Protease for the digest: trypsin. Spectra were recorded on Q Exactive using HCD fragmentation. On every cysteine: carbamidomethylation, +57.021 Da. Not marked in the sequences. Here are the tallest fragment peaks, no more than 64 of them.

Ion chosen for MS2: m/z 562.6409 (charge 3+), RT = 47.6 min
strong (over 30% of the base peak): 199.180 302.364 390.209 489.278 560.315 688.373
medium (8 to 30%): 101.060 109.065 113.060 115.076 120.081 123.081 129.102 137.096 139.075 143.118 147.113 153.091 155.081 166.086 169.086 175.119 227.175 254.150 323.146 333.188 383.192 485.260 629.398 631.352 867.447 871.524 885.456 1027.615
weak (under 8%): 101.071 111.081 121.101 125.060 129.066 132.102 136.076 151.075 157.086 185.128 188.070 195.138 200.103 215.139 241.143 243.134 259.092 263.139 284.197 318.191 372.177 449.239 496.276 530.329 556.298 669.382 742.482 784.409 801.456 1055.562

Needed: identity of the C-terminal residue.
R, that is, arginine.

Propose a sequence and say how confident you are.
LIEELADTLGAAVGASR
Certainty: firm, 99%

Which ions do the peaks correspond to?
101.071,int(GA-CO)
129.066,int(GA)
175.119,y1
185.128,int(LA)
199.180,a2
200.103,int(GAA)
215.139,int(TL)
227.175,b2
243.134,int(IE)
259.092,int(EE)
333.188,y3
372.177,int(IEE)
390.209,y4
485.260,b4
489.278,y5
560.315,y6
631.352,y7
669.382,b6
688.373,y8
784.409,b7
801.456,y9
867.447,b8-H2O
885.456,b8
1055.562,b10

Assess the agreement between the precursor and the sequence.
We calculate m/z 562.6405, so the error is +0.8 ppm.

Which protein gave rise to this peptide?
Electron transfer flavoprotein subunit alpha (I8Y58_000467, A0AAN5R3L3), residues 212 to 228 (not unique: other genes encoding it, 4).

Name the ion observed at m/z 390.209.
The ion observed at m/z 390.209 is y4. It represents the last 4 residues (GASR), charge 1+.